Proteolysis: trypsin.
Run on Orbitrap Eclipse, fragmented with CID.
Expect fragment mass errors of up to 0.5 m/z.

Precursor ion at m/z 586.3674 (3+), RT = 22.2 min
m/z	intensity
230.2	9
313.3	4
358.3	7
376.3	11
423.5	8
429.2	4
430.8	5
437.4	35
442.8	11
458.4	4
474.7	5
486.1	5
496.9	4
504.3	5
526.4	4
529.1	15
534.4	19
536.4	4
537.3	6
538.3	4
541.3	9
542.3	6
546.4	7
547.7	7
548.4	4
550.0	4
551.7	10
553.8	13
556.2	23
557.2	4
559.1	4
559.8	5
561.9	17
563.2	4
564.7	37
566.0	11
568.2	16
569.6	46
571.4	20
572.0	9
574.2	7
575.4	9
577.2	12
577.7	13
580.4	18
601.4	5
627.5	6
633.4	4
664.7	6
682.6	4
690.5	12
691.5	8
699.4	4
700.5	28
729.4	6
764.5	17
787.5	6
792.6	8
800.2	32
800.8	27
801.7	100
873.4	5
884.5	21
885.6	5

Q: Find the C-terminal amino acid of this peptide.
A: Lysine, symbol K.

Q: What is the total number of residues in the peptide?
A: The peptide has 10 residues.

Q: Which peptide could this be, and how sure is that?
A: (+229.16)-QASK(+229.16)PPVSQK(+229.16) (firm, 99%)

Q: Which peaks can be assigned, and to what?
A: 376.3 (y1) | 429.2 (b2) | 437.4 (b4++) | 442.8 (y6++) | 504.3 (y2) | 534.4 (b6++) | 580.4 (p-H2O+++) | 627.5 (b8++) | 690.5 (y4) | 700.5 (y9++) | 787.5 (y5) | 873.4 (b4) | 884.5 (y6) | 885.6 (y6 iso1)

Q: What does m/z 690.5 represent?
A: m/z 690.5 is identified as y4, representing the last 4 residues (VSQK), charge 1+.

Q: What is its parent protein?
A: ATPase family AAA domain-containing protein 2 (Atad2, Q8CDM1), residues 589 to 598.